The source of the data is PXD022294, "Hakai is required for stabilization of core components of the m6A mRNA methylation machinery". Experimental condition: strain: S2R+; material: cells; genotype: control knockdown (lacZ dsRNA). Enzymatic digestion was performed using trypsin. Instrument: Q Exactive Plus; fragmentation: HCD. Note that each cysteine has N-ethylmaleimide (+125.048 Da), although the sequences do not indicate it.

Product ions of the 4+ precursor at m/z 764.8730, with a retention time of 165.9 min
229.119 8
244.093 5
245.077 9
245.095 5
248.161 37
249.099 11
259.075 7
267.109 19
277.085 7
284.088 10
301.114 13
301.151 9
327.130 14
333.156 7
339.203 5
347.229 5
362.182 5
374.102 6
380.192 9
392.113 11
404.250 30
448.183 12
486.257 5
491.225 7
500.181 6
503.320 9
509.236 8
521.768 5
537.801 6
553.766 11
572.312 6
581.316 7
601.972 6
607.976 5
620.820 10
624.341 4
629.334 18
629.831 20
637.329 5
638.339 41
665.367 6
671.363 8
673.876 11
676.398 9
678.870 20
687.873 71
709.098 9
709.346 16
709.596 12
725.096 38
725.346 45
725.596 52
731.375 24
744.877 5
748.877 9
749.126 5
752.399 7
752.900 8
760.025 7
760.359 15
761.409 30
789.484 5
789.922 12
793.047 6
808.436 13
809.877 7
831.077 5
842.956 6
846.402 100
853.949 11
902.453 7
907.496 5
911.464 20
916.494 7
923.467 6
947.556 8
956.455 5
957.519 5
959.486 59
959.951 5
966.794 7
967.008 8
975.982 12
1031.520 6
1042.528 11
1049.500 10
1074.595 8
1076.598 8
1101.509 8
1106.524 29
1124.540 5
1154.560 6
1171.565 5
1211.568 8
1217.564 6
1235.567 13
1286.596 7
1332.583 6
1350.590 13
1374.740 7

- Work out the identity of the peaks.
  846.402 = y_7, 687.873 = b_12²⁺, 959.486 = y_8, 638.339 = b_11²⁺, 248.161 = y_2, 761.409 = b_13²⁺, 404.250 = y_4, 1106.524 = y_9, 731.375 = y_6, 911.464 = b_16²⁺, 678.870 = b_12-H2O²⁺, 629.831 = b_11-NH3²⁺, 267.109 = b_2, 629.334 = b_11-H2O²⁺, 301.114 = internal GQD, 1350.590 = y_11, 1235.567 = y_10, 975.982 = b_17²⁺, 448.183 = internal FGQD, 789.922 = b_14²⁺, 1042.528 = y_9-CH4SO, 392.113 = internal DEM[Oxidation], 853.949 = b_15²⁺, 553.766 = y_9²⁺, 249.099 = b_2-H2O, 1049.500 = b_18²⁺, 245.077 = internal DE, 380.192 = b_3, 748.877 = prec-CH4SO⁴⁺, 503.320 = y_5, 301.151 = internal VSN, 509.236 = b_4, 229.119 = internal ID, 1074.595 = b_9, 752.900 = b_13-NH3²⁺, 1286.596 = y_11-CH4SO, 581.316 = b_10²⁺, 277.085 = internal EM[Oxidation], 491.225 = b_4-H2O, 333.156 = internal FGQ, 902.453 = b_16-H2O²⁺, 259.075 = internal EM[Oxidation]-H2O, 752.399 = b_13-H2O²⁺, 1374.740 = b_12, 1154.560 = b_20-H2O²⁺, 374.102 = internal DEM[Oxidation]-H2O, 1217.564 = y_10-H2O, 572.312 = b_10-H2O²⁺, 500.181 = internal DCVG, 537.801 = b_9²⁺, 1332.583 = y_11-H2O, 637.329 = b_5, 521.768 = y_9-CH4SO²⁺, 749.126 = prec-CH4SO⁴⁺ 13C, 339.203 = internal PIQ, 347.229 = y_3, 1171.565 = y_10-CH4SO, 607.976 = b_16³⁺, 957.519 = b_8-H2O, 244.093 = internal QD, 362.182 = b_3-H2O

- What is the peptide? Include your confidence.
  {"EHLEKPIQVSNVFGQDEM[Oxidation]IDCVGVTK": 0.99}

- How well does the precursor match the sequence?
  Compared with the calculated m/z (764.8730), the error amounts to -0.1 ppm.